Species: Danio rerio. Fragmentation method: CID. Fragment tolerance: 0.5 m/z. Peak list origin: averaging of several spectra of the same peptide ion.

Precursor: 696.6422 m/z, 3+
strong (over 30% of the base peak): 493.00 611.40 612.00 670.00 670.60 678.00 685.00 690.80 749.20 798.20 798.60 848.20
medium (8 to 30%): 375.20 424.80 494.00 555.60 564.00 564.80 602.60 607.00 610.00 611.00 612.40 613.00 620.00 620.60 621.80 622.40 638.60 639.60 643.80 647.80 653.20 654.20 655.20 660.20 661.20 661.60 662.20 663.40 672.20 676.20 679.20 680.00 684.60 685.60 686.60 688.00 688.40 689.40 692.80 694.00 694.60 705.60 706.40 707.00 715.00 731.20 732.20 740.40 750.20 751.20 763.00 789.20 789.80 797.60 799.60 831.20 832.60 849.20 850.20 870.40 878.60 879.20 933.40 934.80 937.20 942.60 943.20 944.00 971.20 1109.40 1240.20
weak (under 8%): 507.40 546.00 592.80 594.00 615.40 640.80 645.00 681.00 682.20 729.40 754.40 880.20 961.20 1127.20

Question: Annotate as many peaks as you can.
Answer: 493.00: y4, 564.00: y5 +A, 678.00: y6 +N, 749.20: y7 +A, 848.20: y8 +V, 961.20: y9 +L, 610.00: b5, 1127.20: b10, 620.60: b11(2+) +L, 670.00: b12(2+) +V, 705.60: b13(2+) +A, 763.00: b14(2+) +N, 798.20: b15(2+) +A, 971.20: b18(2+) +C(cam)EG, 546.00: y5-H2O, 690.80: p-H2O(3+), 494.00: y4 13C, 750.20: y7 13C, 849.20: y8 13C

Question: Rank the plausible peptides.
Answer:
1. TNC(cam)YASNSQTLVANAC(cam)EGK (0.99)

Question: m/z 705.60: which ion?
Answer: It is b13(2+) at m/z 705.60: the first 13 residues (TNCYASNSQTLVA), charge 2+.

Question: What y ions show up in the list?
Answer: y4, y5, y6, y7, y8 and y9.